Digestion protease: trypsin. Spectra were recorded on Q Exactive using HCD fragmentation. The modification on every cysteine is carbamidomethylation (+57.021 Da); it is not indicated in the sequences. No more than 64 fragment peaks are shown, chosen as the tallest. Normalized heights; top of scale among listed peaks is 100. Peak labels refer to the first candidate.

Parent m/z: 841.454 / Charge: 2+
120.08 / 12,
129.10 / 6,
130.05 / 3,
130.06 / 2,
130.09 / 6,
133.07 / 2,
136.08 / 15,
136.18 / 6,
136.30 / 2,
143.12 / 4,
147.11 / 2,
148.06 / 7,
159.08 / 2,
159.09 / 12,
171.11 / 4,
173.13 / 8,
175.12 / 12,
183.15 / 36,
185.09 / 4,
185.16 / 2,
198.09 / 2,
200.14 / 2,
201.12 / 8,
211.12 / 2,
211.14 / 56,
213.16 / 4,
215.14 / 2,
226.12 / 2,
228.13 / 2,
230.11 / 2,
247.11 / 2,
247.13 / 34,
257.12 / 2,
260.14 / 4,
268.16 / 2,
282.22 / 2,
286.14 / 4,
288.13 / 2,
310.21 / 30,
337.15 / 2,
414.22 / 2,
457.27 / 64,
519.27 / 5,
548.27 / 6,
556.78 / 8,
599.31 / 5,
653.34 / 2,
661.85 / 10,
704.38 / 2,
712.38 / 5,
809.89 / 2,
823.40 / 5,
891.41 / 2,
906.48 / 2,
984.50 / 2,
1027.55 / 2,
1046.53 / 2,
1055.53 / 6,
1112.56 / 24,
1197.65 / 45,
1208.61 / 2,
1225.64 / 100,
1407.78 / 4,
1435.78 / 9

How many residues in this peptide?
16 residues long.

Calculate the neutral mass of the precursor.
1680.893 Da, the result of (m/z minus 1.00728) times 2.

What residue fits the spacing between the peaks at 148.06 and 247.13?
The spacing of 99.07 matches valine (V), whose residue mass is 99.07.

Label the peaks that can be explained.
148.06 is y1 | 247.13 is y2 | 457.27 is y4 | 1197.65 is y12 | 414.22 is b3 | 599.31 is b5 | 712.38 is b6 | 984.50 is b9 | 1055.53 is b10 | 1112.56 is b11 | 556.78 is b11²⁺ | 1225.64 is b12 | 661.85 is b13²⁺ | 1435.78 is b14 | 130.05 is y1-H2O | 519.27 is b10-H2O²⁺ | 548.27 is b11-NH3²⁺ | 1208.61 is b12-NH3 | 653.34 is b13-NH3²⁺ | 1407.78 is a14 | 143.12 is internal-GL-CO | 159.08 is internal-SA | 171.11 is internal-GL | 183.15 is internal-LP-CO | 185.16 is internal-LV-CO | 200.14 is internal-NL-CO | 211.14 is internal-LP | 213.16 is internal-LV | 228.13 is internal-NL | 268.16 is internal-GLP | 310.21 is internal-PLV | 159.09 is imm. W

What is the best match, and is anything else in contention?
RAWANLQGSAGLPLVE
Match probability: 99%

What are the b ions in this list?
b3, b5, b6, b9, b10, b11, b12, b13 and b14.

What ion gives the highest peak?
The ion at m/z 1225.64 is b12, corresponding to the first 12 residues (RAWANLQGSAGL), charge 1+.

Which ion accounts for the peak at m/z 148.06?
m/z 148.06 is y1: the last residue (E), charge 1+.